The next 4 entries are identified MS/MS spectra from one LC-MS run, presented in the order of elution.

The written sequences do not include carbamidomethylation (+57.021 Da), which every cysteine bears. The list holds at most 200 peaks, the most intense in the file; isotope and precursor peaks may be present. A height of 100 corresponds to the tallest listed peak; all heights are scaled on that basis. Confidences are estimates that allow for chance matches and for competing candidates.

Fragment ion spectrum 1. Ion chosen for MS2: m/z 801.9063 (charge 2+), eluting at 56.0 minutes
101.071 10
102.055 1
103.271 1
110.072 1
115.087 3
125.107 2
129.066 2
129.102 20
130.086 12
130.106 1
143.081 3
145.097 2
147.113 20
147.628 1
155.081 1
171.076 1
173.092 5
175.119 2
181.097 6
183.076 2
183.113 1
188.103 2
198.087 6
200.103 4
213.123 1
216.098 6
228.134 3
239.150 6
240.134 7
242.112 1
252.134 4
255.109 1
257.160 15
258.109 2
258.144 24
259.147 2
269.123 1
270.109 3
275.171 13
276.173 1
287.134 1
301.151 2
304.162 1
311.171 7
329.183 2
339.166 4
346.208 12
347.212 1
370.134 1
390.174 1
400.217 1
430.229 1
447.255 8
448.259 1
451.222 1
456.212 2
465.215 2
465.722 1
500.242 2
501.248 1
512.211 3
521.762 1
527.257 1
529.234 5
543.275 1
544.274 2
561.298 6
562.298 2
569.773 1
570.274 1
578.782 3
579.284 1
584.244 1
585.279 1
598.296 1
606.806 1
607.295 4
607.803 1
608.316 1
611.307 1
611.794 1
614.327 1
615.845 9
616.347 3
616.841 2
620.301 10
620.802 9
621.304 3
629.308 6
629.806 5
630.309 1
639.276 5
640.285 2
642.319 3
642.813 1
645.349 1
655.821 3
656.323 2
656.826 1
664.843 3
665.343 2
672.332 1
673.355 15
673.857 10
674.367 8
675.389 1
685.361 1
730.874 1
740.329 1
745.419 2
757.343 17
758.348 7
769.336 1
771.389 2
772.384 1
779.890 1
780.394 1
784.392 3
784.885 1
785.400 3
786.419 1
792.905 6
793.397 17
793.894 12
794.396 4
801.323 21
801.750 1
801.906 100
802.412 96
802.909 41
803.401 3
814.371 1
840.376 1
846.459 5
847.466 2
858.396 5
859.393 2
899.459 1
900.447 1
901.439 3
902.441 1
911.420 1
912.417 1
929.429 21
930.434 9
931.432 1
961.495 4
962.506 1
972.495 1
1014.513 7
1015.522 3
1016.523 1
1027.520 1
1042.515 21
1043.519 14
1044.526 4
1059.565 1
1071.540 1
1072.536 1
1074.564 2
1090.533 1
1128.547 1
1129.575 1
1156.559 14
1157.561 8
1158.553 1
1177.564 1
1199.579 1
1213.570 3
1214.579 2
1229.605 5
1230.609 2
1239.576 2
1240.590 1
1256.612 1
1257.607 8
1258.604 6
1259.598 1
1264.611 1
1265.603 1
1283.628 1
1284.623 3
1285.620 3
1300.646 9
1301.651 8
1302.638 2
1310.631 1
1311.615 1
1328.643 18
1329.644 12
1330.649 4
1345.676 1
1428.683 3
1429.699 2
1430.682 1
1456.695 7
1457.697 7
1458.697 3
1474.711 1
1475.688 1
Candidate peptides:
* AADDRIDTALNTAQK - 99%
Chemical formula: C65H111N21O26
Error: -1.8 ppm
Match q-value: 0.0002
Source protein: Uncharacterized protein (D9Q98_001600, A0A9D4TUM8)
Residues: 73-87
Residues whose order the peaks leave open: none
Peak annotations:
- imm. Q, 101.071
- a2+, 115.087
- y1-H2O+, 129.102
- y1-NH3+, 130.086
- y1-H2O+ 13C, 130.106
- b2+, 143.081
- int(TA-CO), 145.097
- y1+, 147.113
- int(TA-H2O), 155.081
- int(TA), 173.092
- int(NT-CO), 188.103
- int(NT-H2O), 198.087
- int(AQ), 200.103
- int(NT), 216.098
- int(LN), 228.134
- y2-H2O+, 257.160
- b3+, 258.109
- y2-NH3+, 258.144
- y2-NH3+ 13C, 259.147
- int(NTA-H2O), 269.123
- y2+, 275.171
- y2+ 13C, 276.173
- int(NTA), 287.134
- int(TAQ), 301.151
- y3-NH3+, 329.183
- y3+, 346.208
- y3+ 13C, 347.212
- int(TALN), 400.217
- y4-NH3+, 430.229
- y4+, 447.255
- y4+ 13C, 448.259
- b9-H2O++, 456.212
- b9++, 465.215
- int(DDRI), 500.242
- int(DDRI) 13C, 501.248
- b5-NH3+, 512.211
- b10++, 521.762
- b5+, 529.234
- y5-NH3+, 544.274
- y5+, 561.298
- y5+ 13C, 562.298
- b11-H2O++, 569.773
- b11-NH3++, 570.274
- b11++, 578.782
- b11++ 13C, 579.284
- a6+, 614.327
- y11++, 615.845
- y11++ 13C, 616.347
- b12-H2O++, 620.301
- b12-H2O++ 13C, 620.802
- b12-H2O++ 13C2, 621.304
- b12++, 629.308
- b12++ 13C, 629.806
- b12++ 13C2, 630.309
- b6+, 642.319
- b13-H2O++, 655.821
- b13-H2O++ 13C, 656.323
- b13-H2O++ 13C2, 656.826
- y12-NH3++, 664.843
- y12-NH3++ 13C, 665.343
- y12++, 673.355
- y12++ 13C, 673.857
- y13++, 730.874
- y7+, 745.419
- b7+, 757.343
- b7+ 13C, 758.348
- parent-H2O++, 792.905
- parent-NH3++, 793.397
- parent-NH3++ 13C, 793.894
- parent-NH3++ 13C2, 794.396
- parent++, 801.906
- parent++ 13C, 802.412
- parent++ 13C2, 802.909
- b8-H2O+, 840.376
- y8+, 846.459
- y8+ 13C, 847.466
- b8+, 858.396
- b8+ 13C, 859.393
- a9+, 901.439
- a9+ 13C, 902.441
- b9-H2O+, 911.420
- b9-H2O+ 13C, 912.417
- b9+, 929.429
- b9+ 13C, 930.434
- b9+ 13C2, 931.432
- y9+, 961.495
- y9+ 13C, 962.506
- a10+, 1014.513
- a10+ 13C, 1015.522
- a10+ 13C2, 1016.523
- b10+, 1042.515
- b10+ 13C, 1043.519
- b10+ 13C2, 1044.526
- b11+, 1156.559
- b11+ 13C, 1157.561
- a12+, 1229.605
- a12+ 13C, 1230.609
- b12+, 1257.607
- b12+ 13C, 1258.604
- b12+ 13C2, 1259.598
- a13+, 1300.646
- a13+ 13C, 1301.651
- b13-H2O+, 1310.631
- b13-NH3+, 1311.615
- b13+, 1328.643
- b13+ 13C, 1329.644
- b13+ 13C2, 1330.649
- b14+, 1456.695
- b14+ 13C, 1457.697
- b14+ 13C2, 1458.697

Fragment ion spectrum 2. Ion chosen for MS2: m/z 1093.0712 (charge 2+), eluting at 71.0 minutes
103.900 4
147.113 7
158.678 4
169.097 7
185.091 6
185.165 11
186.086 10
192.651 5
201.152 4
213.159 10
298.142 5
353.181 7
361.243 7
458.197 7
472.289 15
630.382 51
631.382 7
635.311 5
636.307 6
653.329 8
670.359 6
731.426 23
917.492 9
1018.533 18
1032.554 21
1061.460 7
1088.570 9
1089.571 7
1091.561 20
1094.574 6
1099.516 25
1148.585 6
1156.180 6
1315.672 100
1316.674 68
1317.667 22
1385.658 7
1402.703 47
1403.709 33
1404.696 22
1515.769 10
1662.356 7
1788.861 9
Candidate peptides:
* IVANGNTLSPAETADTPTATIK - 90%
Chemical formula: C93H157N25O35
Error: +0.2 ppm
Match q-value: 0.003
Source protein: Phosphatidylethanolamine-binding protein (D9Q98_001618, A0A9D4Z054)
Residues: 79-100
Residues whose order the peaks leave open: I1-V2, A3-L8, P10-E12, A14-D15, P17-A19, T20-I21
Peak annotations:
- y1+, 147.113
- int(PA), 169.097
- int(SP), 185.091
- a2+, 185.165
- int(AN), 186.086
- b2+, 213.159
- y3+, 361.243
- y6+, 630.382
- y6+ 13C, 631.382
- b7-NH3+, 653.329
- y7+, 731.426
- y9+, 917.492
- y10+, 1018.533
- y13+, 1315.672
- y13+ 13C, 1316.674
- y13+ 13C2, 1317.667
- y14+, 1402.703
- y14+ 13C, 1403.709

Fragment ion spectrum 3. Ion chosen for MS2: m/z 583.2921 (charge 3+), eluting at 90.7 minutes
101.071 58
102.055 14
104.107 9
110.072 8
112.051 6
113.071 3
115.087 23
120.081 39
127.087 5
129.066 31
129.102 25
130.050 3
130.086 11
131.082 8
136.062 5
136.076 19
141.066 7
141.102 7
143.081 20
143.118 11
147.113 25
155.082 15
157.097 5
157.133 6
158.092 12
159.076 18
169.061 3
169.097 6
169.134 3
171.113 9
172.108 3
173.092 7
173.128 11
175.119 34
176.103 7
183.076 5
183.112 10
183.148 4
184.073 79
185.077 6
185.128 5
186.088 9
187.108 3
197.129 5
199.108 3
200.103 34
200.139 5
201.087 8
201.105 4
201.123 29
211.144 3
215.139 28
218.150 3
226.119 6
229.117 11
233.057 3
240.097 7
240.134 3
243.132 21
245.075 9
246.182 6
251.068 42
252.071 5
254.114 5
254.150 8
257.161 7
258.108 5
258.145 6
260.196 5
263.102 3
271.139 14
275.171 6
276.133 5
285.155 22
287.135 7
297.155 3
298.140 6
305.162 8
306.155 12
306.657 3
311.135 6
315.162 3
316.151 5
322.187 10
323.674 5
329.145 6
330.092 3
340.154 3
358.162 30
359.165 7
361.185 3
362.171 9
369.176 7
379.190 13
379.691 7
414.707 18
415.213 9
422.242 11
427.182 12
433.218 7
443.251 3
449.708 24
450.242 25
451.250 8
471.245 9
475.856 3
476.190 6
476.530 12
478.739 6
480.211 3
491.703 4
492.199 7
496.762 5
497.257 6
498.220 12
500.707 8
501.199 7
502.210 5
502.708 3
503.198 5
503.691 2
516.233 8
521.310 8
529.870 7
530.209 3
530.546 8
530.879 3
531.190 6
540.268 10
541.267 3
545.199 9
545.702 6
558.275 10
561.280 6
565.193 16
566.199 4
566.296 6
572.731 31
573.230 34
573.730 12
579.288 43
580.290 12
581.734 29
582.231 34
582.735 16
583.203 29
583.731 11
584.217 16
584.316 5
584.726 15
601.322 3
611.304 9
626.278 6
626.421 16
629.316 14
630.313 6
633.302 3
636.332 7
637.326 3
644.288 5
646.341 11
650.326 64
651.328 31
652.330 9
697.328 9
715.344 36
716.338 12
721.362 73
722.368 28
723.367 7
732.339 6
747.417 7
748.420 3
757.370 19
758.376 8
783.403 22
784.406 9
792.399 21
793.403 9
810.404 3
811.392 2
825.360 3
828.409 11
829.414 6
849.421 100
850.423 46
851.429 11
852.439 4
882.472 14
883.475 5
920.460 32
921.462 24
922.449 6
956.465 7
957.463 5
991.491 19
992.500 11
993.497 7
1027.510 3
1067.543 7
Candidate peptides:
* IEDLSAQAAGAAAEQFR - 99%
Chemical formula: C74H118N22O27
Error: +0.5 ppm
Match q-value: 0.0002
Source protein: NAC-A/B domain-containing protein (D9Q98_000737, A0A9D4TYU6)
Residues: 105-121
Residues whose order the peaks leave open: I1-E2
Peak annotations:
- imm. Q, 101.071
- imm. E, 102.055
- imm. F, 120.081
- y1-NH3+, 158.092
- y1+, 175.119
- int(AAG), 200.103
- int(AAG) 13C, 201.105
- a2+, 215.139
- b2+, 243.132
- int(AQA), 271.139
- int(SAQ), 287.135
- int(DLS-H2O), 298.140
- y2-NH3+, 305.162
- int(AEQ-H2O), 311.135
- int(DLS), 316.151
- y2+, 322.187
- int(AEQ), 329.145
- b3-H2O+, 340.154
- b3+, 358.162
- b3+ 13C, 359.165
- y6++, 361.185
- y3-NH3+, 433.218
- a4+, 443.251
- y3+, 450.242
- y3+ 13C, 451.250
- b4+, 471.245
- b5-H2O+, 540.268
- b5-H2O+ 13C, 541.267
- b5+, 558.275
- y4-H2O+, 561.280
- y4+, 579.288
- y4+ 13C, 580.290
- a6+, 601.322
- b6-H2O+, 611.304
- b6+, 629.316
- y5-NH3+, 633.302
- y5+, 650.326
- y5+ 13C, 651.328
- y5+ 13C2, 652.330
- y6+, 721.362
- y6+ 13C, 722.368
- y6+ 13C2, 723.367
- b7+, 757.370
- b7+ 13C, 758.376
- y7+, 792.399
- y7+ 13C, 793.403
- b8-H2O+, 810.404
- b8-NH3+, 811.392
- b8+, 828.409
- b8+ 13C, 829.414
- y8+, 849.421
- y8+ 13C, 850.423
- y8+ 13C2, 851.429
- y8+ 13C3, 852.439
- y9+, 920.460
- y9+ 13C, 921.462
- b10+, 956.465
- b10+ 13C, 957.463
- y10+, 991.491
- y10+ 13C, 992.500
- y10+ 13C2, 993.497
- b11+, 1027.510

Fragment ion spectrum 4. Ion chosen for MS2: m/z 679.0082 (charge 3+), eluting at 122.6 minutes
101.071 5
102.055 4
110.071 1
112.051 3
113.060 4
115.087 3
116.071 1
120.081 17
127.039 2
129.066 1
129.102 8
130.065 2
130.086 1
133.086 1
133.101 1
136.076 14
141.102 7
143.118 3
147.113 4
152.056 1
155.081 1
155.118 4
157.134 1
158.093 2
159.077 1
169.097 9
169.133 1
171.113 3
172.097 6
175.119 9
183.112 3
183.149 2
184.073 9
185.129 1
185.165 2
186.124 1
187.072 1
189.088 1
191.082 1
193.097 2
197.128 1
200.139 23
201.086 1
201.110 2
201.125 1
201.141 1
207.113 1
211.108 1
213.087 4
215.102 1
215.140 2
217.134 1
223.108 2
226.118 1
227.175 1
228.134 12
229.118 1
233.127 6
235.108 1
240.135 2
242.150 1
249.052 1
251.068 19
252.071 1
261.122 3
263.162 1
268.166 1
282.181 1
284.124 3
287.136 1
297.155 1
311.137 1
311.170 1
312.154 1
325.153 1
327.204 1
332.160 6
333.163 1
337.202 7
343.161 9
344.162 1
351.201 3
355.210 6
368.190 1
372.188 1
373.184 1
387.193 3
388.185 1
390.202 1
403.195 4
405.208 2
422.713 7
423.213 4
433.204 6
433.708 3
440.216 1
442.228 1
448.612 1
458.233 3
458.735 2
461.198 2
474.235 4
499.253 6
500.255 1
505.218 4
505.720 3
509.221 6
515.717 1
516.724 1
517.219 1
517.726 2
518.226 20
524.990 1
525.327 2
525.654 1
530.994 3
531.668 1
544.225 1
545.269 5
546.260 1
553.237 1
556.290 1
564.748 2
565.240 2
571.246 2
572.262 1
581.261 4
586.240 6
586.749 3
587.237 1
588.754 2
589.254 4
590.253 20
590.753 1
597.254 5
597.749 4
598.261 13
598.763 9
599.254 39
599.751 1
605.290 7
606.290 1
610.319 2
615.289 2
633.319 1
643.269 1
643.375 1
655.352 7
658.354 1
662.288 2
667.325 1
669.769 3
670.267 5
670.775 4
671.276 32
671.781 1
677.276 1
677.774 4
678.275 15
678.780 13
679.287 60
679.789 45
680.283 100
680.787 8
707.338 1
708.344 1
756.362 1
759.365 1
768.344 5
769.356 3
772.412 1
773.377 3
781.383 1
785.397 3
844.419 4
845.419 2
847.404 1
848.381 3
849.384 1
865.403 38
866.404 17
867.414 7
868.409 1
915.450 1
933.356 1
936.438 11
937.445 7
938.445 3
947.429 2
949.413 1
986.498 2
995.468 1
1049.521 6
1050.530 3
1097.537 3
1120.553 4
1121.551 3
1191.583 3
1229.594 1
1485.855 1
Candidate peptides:
* NIDVPAYAAALAPYAETER - 99%
Chemical formula: C91H139N23O30
Error: -1.5 ppm
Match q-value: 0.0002
Source protein: Uncharacterized protein (D9Q98_002453, A0A9D4TTK7)
Residues: 216-234
Residues whose order the peaks leave open: N1-I2, P5-A6, A15-E16, T17-E18
Peak annotations:
- imm. E, 102.055
- imm. Y, 136.076
- y1-NH3+, 158.093
- y1+, 175.119
- a2+, 200.139
- b2-NH3+, 211.108
- b2+, 228.134
- int(VPA), 268.166
- int(LAP), 282.181
- y2-NH3+, 287.136
- int(DVP), 312.154
- b3-H2O+, 325.153
- int(AAAL), 327.204
- int(PAY), 332.160
- int(PAY) 13C, 333.163
- b3+, 343.161
- b3+ 13C, 344.162
- y3-H2O+, 387.193
- y3-NH3+, 388.185
- int(PAYA), 403.195
- y3+, 405.208
- y7++, 433.204
- y7++ 13C, 433.708
- b4+, 442.228
- int(PYAE), 461.198
- int(PAYAA), 474.235
- y4-NH3+, 517.219
- int(PAYAAA), 545.269
- y5+, 605.290
- y5+ 13C, 606.290
- b6+, 610.319
- b7-NH3+, 756.362
- y6+, 768.344
- b7+, 773.377
- b8+, 844.419
- b8+ 13C, 845.419
- y7-H2O+, 847.404
- y7-NH3+, 848.381
- y7-NH3+ 13C, 849.384
- y7+, 865.403
- y7+ 13C, 866.404
- y7+ 13C2, 867.414
- b9+, 915.450
- y8+, 936.438
- y8+ 13C, 937.445
- y8+ 13C2, 938.445
- b10+, 986.498
- y9+, 1049.521
- y9+ 13C, 1050.530
- y10+, 1120.553
- y10+ 13C, 1121.551
- y11+, 1191.583

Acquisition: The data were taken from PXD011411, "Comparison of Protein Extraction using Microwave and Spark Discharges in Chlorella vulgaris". Organism(s): Chlorella vulgaris. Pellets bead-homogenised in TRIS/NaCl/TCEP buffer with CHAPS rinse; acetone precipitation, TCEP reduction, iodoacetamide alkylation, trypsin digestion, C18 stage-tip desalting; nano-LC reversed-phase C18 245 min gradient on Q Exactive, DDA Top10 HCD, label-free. Experimental condition: material: whole cells; treatment: spark discharge; extract: pellet; time: directly processed. Enzyme used for proteolysis: trypsin. These are HCD spectra acquired on Q Exactive.